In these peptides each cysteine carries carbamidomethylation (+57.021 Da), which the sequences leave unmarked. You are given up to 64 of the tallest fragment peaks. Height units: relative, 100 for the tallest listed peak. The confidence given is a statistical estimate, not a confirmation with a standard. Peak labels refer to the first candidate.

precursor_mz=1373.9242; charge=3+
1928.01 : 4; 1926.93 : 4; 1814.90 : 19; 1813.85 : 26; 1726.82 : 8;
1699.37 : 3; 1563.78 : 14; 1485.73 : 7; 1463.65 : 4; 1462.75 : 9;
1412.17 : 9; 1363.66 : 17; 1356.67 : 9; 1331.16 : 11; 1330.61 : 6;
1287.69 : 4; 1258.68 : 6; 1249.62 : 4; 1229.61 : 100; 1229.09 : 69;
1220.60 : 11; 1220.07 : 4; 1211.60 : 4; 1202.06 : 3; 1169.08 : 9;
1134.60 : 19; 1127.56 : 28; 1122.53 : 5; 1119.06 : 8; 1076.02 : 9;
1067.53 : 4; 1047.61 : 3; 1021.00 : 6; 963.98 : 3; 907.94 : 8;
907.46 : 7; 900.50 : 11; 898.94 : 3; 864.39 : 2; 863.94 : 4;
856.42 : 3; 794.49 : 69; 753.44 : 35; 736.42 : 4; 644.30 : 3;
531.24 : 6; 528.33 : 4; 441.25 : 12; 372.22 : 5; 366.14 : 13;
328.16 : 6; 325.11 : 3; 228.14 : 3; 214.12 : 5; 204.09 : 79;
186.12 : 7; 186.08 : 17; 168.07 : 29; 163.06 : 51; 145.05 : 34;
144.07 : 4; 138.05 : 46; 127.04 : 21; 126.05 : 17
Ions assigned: no ion series assigned
Candidates: unassigned
Measured neutral mass: 4118.751 Da

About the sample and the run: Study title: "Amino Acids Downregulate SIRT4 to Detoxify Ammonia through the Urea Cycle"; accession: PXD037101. The sample was sourced from Mus musculus. Sample details: material: liver; extract: carbamyl-lysine peptide immunoenrichment. Peptides were generated by digestion with trypsin. Instrument = Orbitrap Fusion Lumos; fragmentation = HCD.